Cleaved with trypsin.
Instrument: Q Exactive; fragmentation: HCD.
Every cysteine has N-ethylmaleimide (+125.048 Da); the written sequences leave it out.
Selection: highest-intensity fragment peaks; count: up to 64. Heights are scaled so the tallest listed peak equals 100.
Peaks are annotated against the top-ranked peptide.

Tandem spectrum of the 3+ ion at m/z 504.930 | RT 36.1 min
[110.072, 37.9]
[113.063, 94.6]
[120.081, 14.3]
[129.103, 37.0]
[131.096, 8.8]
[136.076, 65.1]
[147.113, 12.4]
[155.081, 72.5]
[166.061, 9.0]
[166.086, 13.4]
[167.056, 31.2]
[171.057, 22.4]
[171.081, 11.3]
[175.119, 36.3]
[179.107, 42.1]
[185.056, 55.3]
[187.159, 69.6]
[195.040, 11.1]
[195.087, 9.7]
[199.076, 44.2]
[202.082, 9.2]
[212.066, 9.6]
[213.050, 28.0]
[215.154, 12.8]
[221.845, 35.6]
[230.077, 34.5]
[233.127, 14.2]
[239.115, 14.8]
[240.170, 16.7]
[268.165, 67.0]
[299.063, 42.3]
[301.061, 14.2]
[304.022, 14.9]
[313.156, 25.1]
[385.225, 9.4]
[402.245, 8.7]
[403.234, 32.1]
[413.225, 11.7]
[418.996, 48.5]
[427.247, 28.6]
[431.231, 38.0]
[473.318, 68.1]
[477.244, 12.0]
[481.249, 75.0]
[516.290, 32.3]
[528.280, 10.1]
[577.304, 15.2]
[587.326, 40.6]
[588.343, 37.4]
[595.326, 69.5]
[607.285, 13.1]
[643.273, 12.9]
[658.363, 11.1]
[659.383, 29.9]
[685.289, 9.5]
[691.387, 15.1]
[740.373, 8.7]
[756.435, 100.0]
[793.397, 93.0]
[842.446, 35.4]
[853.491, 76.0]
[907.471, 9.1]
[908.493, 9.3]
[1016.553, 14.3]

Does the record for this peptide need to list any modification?
No modifications to list.

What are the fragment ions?
y1+ +K: 147.113
y4+ +VRA: 473.318
y5+ +D: 588.343
y6+ +A: 659.383
y7+ +P: 756.435
y8+ +P: 853.491
y8++: 427.247
y9+ +Y: 1016.553
b2+ +DN: 230.077
y1-H2O+: 129.103
b2-H2O+: 212.066
b2-NH3+: 213.050
b6-NH3+: 643.273
a2+: 202.082
int(PGI): 268.165
int(PGIY): 431.231
int(PGIYP): 528.280
imm Y: 136.076

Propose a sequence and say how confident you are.
1) DNPGIYPPADVRAK	99%

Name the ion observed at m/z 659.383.
The ion y6+ accounts for m/z 659.383: the last 6 residues (ADVRAK), charge 1+.

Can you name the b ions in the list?
b2.

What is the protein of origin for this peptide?
Putrescine-binding periplasmic protein (potF, Q8X6R4), residues 331 to 344.

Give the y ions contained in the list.
y1, y4, y5, y6, y7, y8 and y9.